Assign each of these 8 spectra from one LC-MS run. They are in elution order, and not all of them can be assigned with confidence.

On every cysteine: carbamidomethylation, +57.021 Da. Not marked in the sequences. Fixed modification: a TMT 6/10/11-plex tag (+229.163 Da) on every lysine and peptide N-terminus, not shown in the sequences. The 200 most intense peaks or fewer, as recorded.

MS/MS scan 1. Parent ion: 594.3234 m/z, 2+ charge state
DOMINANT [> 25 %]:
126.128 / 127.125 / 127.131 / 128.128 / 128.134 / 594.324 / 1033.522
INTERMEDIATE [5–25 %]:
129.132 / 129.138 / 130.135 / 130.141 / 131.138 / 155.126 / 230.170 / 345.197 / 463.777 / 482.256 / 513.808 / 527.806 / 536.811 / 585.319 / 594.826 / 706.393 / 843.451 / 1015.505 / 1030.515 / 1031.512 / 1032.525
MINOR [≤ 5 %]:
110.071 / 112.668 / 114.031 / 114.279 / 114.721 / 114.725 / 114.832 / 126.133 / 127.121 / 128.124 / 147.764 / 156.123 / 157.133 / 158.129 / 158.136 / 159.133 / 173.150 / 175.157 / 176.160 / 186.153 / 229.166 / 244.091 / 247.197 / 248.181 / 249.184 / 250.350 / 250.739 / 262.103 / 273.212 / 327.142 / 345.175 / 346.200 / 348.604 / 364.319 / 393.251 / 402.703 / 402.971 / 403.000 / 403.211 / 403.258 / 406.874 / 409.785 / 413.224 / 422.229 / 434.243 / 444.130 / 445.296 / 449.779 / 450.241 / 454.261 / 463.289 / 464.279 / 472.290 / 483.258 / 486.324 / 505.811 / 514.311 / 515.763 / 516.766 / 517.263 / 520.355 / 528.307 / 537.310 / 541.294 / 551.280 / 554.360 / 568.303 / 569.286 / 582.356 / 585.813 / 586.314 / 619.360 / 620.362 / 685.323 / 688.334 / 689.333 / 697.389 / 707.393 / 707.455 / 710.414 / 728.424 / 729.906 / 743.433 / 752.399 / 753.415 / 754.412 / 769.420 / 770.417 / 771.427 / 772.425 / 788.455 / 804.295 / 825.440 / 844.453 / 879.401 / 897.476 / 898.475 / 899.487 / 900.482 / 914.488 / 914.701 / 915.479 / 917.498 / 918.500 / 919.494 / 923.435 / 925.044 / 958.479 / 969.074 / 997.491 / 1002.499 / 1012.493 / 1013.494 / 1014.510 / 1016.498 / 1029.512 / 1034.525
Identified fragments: no assignments
Suggested sequence: no peptide assigned
Observed mass: 1186.632 Da

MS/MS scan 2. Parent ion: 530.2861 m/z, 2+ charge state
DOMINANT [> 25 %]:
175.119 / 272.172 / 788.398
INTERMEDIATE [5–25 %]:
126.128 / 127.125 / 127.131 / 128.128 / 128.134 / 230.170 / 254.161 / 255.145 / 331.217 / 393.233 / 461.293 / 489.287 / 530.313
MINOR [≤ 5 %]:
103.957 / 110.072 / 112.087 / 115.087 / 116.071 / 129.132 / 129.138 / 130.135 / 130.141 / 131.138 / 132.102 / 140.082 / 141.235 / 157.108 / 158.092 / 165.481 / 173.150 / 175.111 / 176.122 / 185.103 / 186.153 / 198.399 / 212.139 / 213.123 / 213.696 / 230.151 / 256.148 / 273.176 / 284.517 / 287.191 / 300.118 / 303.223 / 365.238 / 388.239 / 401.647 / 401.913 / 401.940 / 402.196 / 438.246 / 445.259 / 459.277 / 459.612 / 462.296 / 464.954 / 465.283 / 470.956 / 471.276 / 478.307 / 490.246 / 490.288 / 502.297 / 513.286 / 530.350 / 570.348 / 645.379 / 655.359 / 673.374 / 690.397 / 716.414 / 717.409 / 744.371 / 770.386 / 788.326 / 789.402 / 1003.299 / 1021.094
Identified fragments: 272.172 is y2; 788.398 is b6; 175.119 is y1; 126.128 is reporter ion; 230.170 is tag ion; 127.125 is reporter ion; 127.131 is reporter ion; 489.287 is b3; 128.128 is reporter ion; 255.145 is y2-NH3; 461.293 is a3; 128.134 is reporter ion; 331.217 is b1; 254.161 is y2-H2O; 273.176 is y2 iso1; 129.132 is reporter ion; 129.138 is reporter ion; 388.239 is b2; 130.135 is reporter ion; 130.141 is reporter ion; 131.138 is reporter ion; 770.386 is b6-H2O; 303.223 is a1; 789.402 is b6 iso1; 158.092 is y1-NH3; 157.108 is y1-H2O; 673.374 is b5; 112.087 is immonium R-NH3; 300.118 is PSD internal; 490.288 is b3 iso1; 256.148 is y2-NH3 iso1; 462.296 is a3 iso1; 645.379 is a5; 471.276 is b3-H2O; 655.359 is b5-H2O; 176.122 is y1 iso1
Suggested sequence: TGTPSDPR
Estimated probability: 85%
Molecular formula: C41[13C]4H75N12[15N]O16; Calculated mass: 1058.5559 Da; Protein: Catenin delta 1 (Ctnnd1, A0ABK0LIE1); Observed mass: 1058.558 Da

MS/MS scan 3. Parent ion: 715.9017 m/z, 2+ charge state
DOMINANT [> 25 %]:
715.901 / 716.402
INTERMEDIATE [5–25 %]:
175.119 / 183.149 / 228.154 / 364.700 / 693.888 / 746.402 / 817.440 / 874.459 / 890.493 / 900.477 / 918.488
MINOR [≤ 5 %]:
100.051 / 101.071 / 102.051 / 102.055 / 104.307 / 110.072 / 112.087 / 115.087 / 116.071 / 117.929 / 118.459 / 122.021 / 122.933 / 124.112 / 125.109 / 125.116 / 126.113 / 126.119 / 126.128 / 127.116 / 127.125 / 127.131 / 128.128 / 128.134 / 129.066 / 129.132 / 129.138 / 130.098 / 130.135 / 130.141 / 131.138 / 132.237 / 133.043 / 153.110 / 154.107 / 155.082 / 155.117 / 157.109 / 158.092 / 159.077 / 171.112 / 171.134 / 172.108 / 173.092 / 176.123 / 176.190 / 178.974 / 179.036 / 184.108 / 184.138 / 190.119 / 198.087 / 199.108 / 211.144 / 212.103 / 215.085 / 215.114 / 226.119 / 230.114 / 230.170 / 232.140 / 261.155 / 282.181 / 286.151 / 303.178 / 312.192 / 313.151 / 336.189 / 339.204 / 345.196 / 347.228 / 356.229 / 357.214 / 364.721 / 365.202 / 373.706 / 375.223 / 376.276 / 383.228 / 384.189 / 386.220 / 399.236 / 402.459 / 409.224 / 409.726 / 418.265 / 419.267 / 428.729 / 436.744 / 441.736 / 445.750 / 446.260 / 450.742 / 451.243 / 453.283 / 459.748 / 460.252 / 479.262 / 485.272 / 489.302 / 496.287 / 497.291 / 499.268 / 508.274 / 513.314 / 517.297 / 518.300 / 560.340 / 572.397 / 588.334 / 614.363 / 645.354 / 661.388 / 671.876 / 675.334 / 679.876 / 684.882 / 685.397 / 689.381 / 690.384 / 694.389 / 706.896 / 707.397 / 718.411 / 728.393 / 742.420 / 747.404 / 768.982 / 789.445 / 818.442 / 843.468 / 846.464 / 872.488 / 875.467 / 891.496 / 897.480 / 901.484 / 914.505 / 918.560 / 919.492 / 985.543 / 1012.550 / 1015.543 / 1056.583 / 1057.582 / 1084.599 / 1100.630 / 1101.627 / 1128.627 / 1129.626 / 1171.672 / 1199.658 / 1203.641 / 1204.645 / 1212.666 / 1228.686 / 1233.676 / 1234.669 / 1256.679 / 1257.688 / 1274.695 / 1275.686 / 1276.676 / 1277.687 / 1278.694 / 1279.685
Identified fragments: no assignments
Suggested sequence: unknown
Observed mass: 1429.789 Da

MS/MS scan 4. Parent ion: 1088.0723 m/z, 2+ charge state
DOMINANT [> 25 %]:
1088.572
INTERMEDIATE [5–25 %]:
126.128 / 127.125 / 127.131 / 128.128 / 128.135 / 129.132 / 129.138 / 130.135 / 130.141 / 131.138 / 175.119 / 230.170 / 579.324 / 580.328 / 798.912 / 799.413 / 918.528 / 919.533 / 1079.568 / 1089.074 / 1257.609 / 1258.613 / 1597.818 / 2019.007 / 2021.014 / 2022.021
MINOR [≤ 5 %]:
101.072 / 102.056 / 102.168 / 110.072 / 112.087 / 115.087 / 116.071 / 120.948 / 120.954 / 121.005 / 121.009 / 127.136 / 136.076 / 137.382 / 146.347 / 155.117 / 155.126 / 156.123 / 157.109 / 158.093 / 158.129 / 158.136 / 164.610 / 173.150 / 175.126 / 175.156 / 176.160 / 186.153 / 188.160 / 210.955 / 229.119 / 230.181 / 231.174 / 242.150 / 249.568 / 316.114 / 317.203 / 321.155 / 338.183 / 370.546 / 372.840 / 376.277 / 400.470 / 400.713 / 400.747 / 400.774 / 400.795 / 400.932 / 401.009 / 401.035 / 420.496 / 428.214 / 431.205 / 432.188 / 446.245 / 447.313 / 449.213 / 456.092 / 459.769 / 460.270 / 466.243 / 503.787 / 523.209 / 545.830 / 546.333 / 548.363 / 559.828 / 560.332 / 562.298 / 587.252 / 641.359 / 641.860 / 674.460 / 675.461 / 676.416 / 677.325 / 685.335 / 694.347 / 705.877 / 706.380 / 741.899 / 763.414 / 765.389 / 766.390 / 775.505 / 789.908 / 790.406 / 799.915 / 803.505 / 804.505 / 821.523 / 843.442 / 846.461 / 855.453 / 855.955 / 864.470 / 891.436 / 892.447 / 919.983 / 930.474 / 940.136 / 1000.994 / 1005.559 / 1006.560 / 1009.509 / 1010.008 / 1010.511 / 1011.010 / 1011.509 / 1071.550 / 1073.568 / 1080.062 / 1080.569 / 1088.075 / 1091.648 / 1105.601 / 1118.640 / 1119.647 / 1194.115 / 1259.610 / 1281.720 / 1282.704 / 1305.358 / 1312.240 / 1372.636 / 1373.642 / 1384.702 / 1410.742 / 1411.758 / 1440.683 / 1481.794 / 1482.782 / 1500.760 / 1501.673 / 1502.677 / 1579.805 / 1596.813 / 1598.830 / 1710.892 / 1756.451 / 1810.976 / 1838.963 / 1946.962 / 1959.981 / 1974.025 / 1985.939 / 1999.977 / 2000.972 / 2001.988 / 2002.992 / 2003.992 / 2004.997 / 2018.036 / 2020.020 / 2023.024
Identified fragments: 579.324 is y4; 127.131 is reporter ion; 129.138 is reporter ion; 129.132 is reporter ion; 128.128 is reporter ion; 230.170 is tag ion; 127.125 is reporter ion; 130.135 is reporter ion; 126.128 is reporter ion; 128.135 is reporter ion; 130.141 is reporter ion; 131.138 is reporter ion; 175.119 is y1; 1258.613 is y10 iso1; 580.328 is y4 iso1; 1079.568 is prec-NH3++; 918.528 is b4; 1257.609 is y10; 919.533 is b4 iso1; 798.912 is b10++; 765.389 is y6; 1080.062 is prec-NH3++ iso1; 1596.813 is b10; 706.380 is b8++ iso1; 321.155 is y2-NH3; 1259.610 is y10 iso2; 1005.559 is b5; 338.183 is y2; 766.390 is y6 iso1; 136.076 is immonium Y; 158.093 is y1-NH3; 705.877 is b8++; 231.174 is tag ion iso1; 803.505 is b3; 112.087 is immonium R-NH3; 1410.742 is b8; 1118.640 is b6; 1119.647 is b6 iso1; 1006.560 is b5 iso1; 157.109 is y1-H2O; 1080.569 is prec-NH3++ iso2; 674.460 is b2; 790.406 is b10-NH3++; 855.453 is b11++; 855.955 is b11++ iso1; 317.203 is b1; 1579.805 is b10-NH3; 1481.794 is b9; 804.505 is b3 iso1; 775.505 is a3; 562.298 is y4-NH3; 1502.677 is y12 iso1; 466.243 is y3; 1501.673 is y12; 101.072 is immonium Q; 641.359 is b7++; 677.325 is y5-NH3; 675.461 is b2 iso1; 229.119 is DL internal; 1088.075 is prec++; 449.213 is y3-NH3; 1372.636 is y11; 694.347 is y5; 127.136 is reporter ion; 242.150 is LQ internal; 789.908 is b10-H2O++; 428.214 is ADLQ internal; 1281.720 is b7; 102.056 is immonium E; 316.114 is EAD internal
Suggested sequence: SKEDSIYEADLQYR
Estimated probability: 99%
Molecular formula: C90[13C]8H153N21[15N]2O32; Calculated mass: 2174.1261 Da; Protein: Integrin alpha-1 (Itga1, P18614); Observed mass: 2174.130 Da

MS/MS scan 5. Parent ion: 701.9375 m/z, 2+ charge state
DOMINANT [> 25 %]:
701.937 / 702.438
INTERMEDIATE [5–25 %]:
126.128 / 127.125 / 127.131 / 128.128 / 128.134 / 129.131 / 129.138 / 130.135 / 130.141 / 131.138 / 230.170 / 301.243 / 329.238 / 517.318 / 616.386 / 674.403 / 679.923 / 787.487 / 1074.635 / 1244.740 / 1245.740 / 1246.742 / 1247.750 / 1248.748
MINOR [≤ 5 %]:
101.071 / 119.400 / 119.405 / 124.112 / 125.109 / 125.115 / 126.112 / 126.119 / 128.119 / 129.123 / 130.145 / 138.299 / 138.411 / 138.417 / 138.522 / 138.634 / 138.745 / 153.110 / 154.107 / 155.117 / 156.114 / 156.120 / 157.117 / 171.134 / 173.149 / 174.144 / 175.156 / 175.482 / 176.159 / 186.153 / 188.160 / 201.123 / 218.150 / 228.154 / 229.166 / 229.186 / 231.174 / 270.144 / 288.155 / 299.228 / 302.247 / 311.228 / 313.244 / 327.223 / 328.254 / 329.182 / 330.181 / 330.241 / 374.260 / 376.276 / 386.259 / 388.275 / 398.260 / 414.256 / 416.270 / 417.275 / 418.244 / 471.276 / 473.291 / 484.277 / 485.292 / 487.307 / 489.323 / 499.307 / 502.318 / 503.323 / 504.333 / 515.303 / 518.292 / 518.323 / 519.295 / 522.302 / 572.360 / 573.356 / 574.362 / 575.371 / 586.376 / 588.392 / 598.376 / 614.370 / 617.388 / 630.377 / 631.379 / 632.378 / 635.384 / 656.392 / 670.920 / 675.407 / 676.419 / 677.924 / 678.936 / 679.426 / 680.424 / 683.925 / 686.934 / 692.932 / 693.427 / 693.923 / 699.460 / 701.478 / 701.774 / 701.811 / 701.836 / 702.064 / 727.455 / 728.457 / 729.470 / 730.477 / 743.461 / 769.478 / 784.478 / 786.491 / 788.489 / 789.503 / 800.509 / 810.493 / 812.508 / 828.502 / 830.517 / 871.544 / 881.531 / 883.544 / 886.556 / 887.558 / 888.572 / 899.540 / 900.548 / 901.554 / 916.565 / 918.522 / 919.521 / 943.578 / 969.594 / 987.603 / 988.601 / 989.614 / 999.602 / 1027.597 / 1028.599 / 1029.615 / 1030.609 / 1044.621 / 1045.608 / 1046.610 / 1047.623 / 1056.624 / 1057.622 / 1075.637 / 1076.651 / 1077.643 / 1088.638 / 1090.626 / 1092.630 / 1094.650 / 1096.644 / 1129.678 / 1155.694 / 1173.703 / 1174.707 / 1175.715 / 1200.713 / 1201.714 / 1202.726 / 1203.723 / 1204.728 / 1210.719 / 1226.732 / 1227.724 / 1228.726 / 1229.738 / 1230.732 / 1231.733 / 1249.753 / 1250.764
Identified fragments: 701.937 is prec++; 702.438 is prec++ iso1; 230.170 is tag ion; 1074.635 is y8; 129.131 is reporter ion; 130.135 is reporter ion; 131.138 is reporter ion; 129.138 is reporter ion; 130.141 is reporter ion; 128.134 is reporter ion; 126.128 is reporter ion; 127.131 is reporter ion; 127.125 is reporter ion; 329.238 is b1; 301.243 is a1; 128.128 is reporter ion; 692.932 is prec-H2O++; 376.276 is y1; 1075.637 is y8 iso1; 828.502 is b6; 1027.597 is b8; 693.427 is prec-H2O++ iso1; 899.540 is b7; 487.307 is y2-NH3; 586.376 is b4; 871.544 is a7; 575.371 is y3; 999.602 is a8; 504.333 is y2; 1056.624 is y8-H2O; 800.509 is a6; 231.174 is tag ion iso1; 881.531 is b7-H2O; 1028.599 is b8 iso1; 693.923 is prec-H2O++ iso2; 302.247 is a1 iso1; 330.241 is b1 iso1; 810.493 is b6-H2O; 126.119 is reporter ion; 900.548 is b7 iso1; 1057.622 is y8-H2O iso1; 101.071 is immonium Q; 130.145 is reporter ion
Suggested sequence: VLSGELAQK
Estimated probability: 30%
Other possibilities: VSLGELAQK [20%]
Observed mass: 1401.860 Da

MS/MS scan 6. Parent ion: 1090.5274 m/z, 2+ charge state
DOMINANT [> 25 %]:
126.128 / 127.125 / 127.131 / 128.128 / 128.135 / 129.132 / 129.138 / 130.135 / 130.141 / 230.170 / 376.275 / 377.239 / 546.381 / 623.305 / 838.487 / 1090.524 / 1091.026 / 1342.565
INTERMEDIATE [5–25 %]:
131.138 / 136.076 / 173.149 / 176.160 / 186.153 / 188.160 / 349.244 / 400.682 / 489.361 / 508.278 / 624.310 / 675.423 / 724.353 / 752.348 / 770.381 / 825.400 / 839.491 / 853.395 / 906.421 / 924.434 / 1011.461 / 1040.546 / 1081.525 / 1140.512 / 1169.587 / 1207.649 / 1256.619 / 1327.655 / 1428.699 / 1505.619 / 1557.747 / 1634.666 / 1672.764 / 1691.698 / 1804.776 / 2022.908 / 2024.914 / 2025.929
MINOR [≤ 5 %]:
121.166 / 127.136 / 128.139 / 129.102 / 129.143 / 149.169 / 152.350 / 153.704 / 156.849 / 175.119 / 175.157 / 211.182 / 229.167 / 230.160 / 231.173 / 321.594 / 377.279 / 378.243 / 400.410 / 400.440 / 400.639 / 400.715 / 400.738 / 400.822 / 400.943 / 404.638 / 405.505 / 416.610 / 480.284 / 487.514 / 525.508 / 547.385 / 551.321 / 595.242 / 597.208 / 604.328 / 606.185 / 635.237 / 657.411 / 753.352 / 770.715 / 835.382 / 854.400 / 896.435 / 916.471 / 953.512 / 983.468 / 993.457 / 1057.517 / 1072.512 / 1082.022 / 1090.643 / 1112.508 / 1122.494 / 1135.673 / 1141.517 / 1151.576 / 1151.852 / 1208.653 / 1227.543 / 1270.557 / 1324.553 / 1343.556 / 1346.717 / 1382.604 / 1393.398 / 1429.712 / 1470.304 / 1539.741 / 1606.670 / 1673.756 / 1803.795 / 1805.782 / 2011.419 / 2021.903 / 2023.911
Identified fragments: 230.170 is tag ion; 1090.524 is prec++; 127.131 is reporter ion; 127.125 is reporter ion; 129.132 is reporter ion; 126.128 is reporter ion; 128.135 is reporter ion; 128.128 is reporter ion; 623.305 is b3; 376.275 is y1; 130.135 is reporter ion; 129.138 is reporter ion; 546.381 is y3; 838.487 is y5; 377.239 is b1; 130.141 is reporter ion; 1342.565 is b10; 1091.026 is prec++ iso1; 853.395 is b5; 752.348 is b4; 349.244 is a1; 131.138 is reporter ion; 924.434 is b6; 1256.619 is y9; 508.278 is b2; 1140.512 is b8; 1040.546 is y7; 1557.747 is y12; 1634.666 is b12; 675.423 is y4; 1081.525 is prec-H2O++; 489.361 is y2; 1691.698 is b13; 1327.655 is y10; 1011.461 is b7; 825.400 is a5; 1672.764 is y13; 1505.619 is b11; 624.310 is b3 iso1; 1428.699 is y11; 1169.587 is y8; 136.076 is immonium Y; 1804.776 is b14; 839.491 is y5 iso1; 724.353 is a4; 906.421 is b6-H2O; 953.512 is y6; 480.284 is a2; 1227.543 is b9; 1539.741 is y12-H2O; 1805.782 is b14 iso1; 993.457 is b7-H2O; 231.173 is tag ion iso1; 896.435 is a6; 128.139 is reporter ion; 377.279 is y1 iso1; 127.136 is reporter ion; 1082.022 is prec-H2O++ iso1; 1324.553 is b10-H2O; 1122.494 is b8-H2O; 835.382 is b5-H2O; 753.352 is b4 iso1; 983.468 is a7; 1112.508 is a8; 547.385 is y3 iso1; 1606.670 is a12; 1673.756 is y13 iso1; 657.411 is y4-H2O; 1151.576 is y8-H2O; 1429.712 is y11 iso1; 854.400 is b5 iso1; 378.243 is b1 iso1; 1141.517 is b8 iso1; 129.143 is reporter ion
Suggested sequence: FMDETASESDYEGIK
Estimated probability: 99%
Molecular formula: C89[13C]8H148N18[15N]2O34S; Calculated mass: 2179.0397 Da; Observed mass: 2179.040 Da

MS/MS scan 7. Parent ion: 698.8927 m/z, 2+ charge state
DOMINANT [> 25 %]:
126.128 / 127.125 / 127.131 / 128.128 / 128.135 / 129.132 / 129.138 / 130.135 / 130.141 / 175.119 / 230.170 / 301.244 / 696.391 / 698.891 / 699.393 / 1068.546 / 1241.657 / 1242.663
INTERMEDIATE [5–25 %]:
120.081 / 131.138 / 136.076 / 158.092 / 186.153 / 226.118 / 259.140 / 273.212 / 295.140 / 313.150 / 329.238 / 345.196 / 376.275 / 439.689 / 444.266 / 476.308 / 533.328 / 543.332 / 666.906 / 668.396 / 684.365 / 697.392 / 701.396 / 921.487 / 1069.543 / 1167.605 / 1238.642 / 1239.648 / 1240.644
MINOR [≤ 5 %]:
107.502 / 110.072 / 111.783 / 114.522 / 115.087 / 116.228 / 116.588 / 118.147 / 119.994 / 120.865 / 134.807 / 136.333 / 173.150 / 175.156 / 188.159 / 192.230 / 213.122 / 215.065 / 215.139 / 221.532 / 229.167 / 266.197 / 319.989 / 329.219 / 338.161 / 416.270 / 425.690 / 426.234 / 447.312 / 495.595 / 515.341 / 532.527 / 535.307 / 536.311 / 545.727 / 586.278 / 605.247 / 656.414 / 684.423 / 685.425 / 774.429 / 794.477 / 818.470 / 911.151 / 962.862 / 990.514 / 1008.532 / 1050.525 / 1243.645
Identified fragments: 230.170 is tag ion; 698.891 is prec++; 127.131 is reporter ion; 127.125 is reporter ion; 126.128 is reporter ion; 128.135 is reporter ion; 128.128 is reporter ion; 696.391 is b4; 129.132 is reporter ion; 129.138 is reporter ion; 1068.546 is y9; 130.135 is reporter ion; 301.244 is a1; 699.393 is prec++ iso1; 130.141 is reporter ion; 175.119 is y1; 329.238 is b1; 131.138 is reporter ion; 533.328 is b3; 701.396 is y6; 668.396 is a4; 1069.543 is y9 iso1; 684.365 is y6-NH3; 136.076 is immonium Y; 313.150 is PQS internal; 697.392 is b4 iso1; 158.092 is y1-NH3; 259.140 is y2-NH3; 295.140 is PQS-H2O internal; 120.081 is immonium F; 476.308 is b2; 1008.532 is b7; 426.234 is PQSL internal
Suggested sequence: VFGYPQSLTR
Estimated probability: 95%
Molecular formula: C62[13C]4H102N15[15N]O17; Calculated mass: 1395.7713 Da; Protein: Zinc finger protein 865 (Znf865, A0ABK0LDT3); Observed mass: 1395.771 Da

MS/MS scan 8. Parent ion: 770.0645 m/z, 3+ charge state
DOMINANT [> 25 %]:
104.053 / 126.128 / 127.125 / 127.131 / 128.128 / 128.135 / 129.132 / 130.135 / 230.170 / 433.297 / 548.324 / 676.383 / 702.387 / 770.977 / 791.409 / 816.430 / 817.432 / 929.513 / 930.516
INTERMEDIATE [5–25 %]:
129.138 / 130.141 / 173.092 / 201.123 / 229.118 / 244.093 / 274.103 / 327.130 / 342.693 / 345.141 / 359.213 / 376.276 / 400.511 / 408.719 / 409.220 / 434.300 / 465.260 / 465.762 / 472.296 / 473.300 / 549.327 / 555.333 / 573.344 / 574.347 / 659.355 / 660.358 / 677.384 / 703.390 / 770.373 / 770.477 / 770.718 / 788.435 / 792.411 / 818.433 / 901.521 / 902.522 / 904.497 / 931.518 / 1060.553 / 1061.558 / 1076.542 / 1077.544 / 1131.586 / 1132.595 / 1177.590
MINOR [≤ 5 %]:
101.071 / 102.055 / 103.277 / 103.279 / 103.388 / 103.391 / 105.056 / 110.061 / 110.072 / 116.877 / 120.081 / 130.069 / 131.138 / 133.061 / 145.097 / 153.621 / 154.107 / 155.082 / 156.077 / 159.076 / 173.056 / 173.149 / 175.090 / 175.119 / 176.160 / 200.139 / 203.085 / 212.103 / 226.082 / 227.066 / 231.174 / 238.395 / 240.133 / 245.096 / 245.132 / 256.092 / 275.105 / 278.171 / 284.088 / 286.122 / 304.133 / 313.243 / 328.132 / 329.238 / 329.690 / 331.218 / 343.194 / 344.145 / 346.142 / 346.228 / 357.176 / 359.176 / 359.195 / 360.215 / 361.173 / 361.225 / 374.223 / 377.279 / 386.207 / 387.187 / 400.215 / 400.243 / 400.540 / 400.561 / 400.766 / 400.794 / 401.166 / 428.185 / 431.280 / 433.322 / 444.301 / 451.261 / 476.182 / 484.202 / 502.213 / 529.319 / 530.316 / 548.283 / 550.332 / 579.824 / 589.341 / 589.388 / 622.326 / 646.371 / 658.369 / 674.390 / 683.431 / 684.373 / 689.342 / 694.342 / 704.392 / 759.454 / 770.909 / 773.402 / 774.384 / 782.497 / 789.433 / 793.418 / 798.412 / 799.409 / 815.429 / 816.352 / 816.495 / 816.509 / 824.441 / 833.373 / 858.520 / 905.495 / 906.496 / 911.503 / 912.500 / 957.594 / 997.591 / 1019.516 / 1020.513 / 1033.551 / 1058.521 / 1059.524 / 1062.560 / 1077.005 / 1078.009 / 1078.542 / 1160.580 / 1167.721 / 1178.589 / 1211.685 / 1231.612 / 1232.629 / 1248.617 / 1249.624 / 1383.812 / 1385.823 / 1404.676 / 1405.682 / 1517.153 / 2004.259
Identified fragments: 816.430 is b5; 433.297 is y2; 817.432 is b5 iso1; 929.513 is b6; 930.516 is b6 iso1; 702.387 is b4; 548.324 is y3; 791.409 is y5; 129.132 is reporter ion; 104.053 is immonium M; 230.170 is tag ion; 128.128 is reporter ion; 676.383 is y4; 127.125 is reporter ion; 127.131 is reporter ion; 128.135 is reporter ion; 126.128 is reporter ion; 130.135 is reporter ion; 130.141 is reporter ion; 129.138 is reporter ion; 274.103 is TGD internal; 659.355 is y4-NH3; 1060.553 is b7; 472.296 is b2; 792.411 is y5 iso1; 434.300 is y2 iso1; 376.276 is y1; 1061.558 is b7 iso1; 359.213 is b1; 573.344 is b3; 1076.542 is y8; 677.384 is y4 iso1; 901.521 is a6; 549.327 is y3 iso1; 703.390 is b4 iso1; 1077.544 is y8 iso1; 788.435 is a5; 345.141 is TEN internal; 244.093 is EN internal; 173.092 is AT internal; 902.522 is a6 iso1; 818.433 is b5 iso2; 931.518 is b6 iso2; 904.497 is y6; 327.130 is TEN-H2O internal; 1177.590 is y9; 660.358 is y4-NH3 iso1; 574.347 is b3 iso1; 201.123 is DL-CO internal; 473.300 is b2 iso1; 229.118 is DL internal; 1131.586 is b8; 555.333 is b3-H2O; 1019.516 is y7; 377.279 is y1 iso1; 905.495 is y6 iso1; 329.690 is y4-H2O++; 1249.624 is y10 iso1; 159.076 is TG internal; 1178.589 is y9 iso1; 1248.617 is y10; 131.138 is reporter ion; 674.390 is a4; 102.055 is immonium E; 145.097 is AT-CO internal; 1020.513 is y7 iso1; 1405.682 is b11 iso1; 231.174 is tag ion iso1; 175.090 is MA-CO internal; 226.082 is EN-H2O internal; 774.384 is y5-NH3; 1404.676 is b11; 789.433 is a5 iso1; 658.369 is y4-H2O; 1062.560 is b7 iso2; 530.316 is y3-H2O; 101.071 is immonium Q; 1078.542 is y8 iso2; 444.301 is a2; 799.409 is b5-NH3; 704.392 is b4 iso2; 360.215 is b1 iso1; 256.092 is TGD-H2O internal; 798.412 is b5-H2O; 173.056 is GD internal; 911.503 is b6-H2O; 331.218 is a1; 773.402 is y5-H2O; 105.056 is immonium M iso1; 357.176 is ENL internal; 245.096 is EN internal iso1; 275.105 is TGD internal iso1; 304.133 is MAT internal; 245.132 is LM internal; 155.082 is AT-H2O internal; 793.418 is y5 iso2; 906.496 is y6 iso2; 203.085 is MA internal; 1059.524 is y8-NH3; 346.142 is TEN internal iso1; 401.166 is GDLD internal; 344.145 is DLD internal; 1058.521 is y8-H2O; 359.176 is NLM internal; 912.500 is b6-H2O iso1; 550.332 is y3 iso2; 387.187 is TGDL internal; 286.122 is MAT-H2O internal; 328.132 is TEN-H2O internal iso1; 684.373 is b4-H2O
Suggested sequence: EITENLMATGDLDQDGK
Estimated probability: 99%
Molecular formula: C91[13C]8H164N22[15N]2O36S; Calculated mass: 2307.1670 Da; Protein: Lymphocyte cytosolic protein 1 (Lcp1, A0A8I6G984); Observed mass: 2307.172 Da

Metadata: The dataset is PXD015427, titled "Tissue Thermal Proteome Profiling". The origin of the sample is Rattus norvegicus. Protein cleavage by trypsin. Which instrument and fragmentation? Q Exactive and HCD.